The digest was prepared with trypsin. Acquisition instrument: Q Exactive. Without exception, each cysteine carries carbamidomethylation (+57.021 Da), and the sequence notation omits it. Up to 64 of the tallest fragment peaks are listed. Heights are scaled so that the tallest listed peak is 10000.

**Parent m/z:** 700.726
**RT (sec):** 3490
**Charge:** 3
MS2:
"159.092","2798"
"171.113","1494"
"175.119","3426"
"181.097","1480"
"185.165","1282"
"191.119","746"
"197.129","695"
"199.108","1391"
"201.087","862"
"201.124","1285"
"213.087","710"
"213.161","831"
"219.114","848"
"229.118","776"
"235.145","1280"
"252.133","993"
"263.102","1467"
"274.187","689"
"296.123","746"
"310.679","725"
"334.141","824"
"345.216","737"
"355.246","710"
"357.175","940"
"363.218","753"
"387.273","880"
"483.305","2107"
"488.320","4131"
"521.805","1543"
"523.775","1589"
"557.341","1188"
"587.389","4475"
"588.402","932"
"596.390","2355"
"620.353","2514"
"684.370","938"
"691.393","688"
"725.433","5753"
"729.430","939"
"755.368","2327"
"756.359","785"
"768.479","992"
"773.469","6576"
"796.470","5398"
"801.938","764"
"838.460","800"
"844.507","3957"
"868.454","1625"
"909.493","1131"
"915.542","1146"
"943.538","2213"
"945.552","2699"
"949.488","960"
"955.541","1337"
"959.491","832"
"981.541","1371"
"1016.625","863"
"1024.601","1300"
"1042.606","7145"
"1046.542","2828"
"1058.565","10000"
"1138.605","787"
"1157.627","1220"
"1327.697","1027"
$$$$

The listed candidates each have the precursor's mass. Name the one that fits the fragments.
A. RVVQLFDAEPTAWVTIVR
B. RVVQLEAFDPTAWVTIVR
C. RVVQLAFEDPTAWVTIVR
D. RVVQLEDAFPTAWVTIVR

Answer: B
The b and y ions that match come to 15 for A, 20 for B, 17 for C and 17 for D.

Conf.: 99%
Annotated peaks: 159.09 Imm-W, 171.11 PT-CO internal, 175.12 y1, 181.10 PT-H2O internal, 185.17 IV-CO internal, 191.12 AF-CO internal, 199.11 PT internal, 201.09 EA internal, 201.12 VT internal, 213.09 DP internal, 213.16 IV internal, 219.11 AF internal, 263.10 FD internal, 274.19 y2, 334.14 AFD internal, 355.25 b3, 363.22 b6++, 387.27 y3, 483.31 b4, 488.32 y4, 521.81 y9++, 587.39 y5, 596.39 b5, 725.43 b6, 768.48 a7, 773.47 y6, 796.47 b7, 844.51 y7, 915.54 a8, 943.54 b8, 945.55 y8, 1024.60 y9-H2O, 1042.61 y9, 1058.57 b9, 1157.63 y10, 1327.70 b12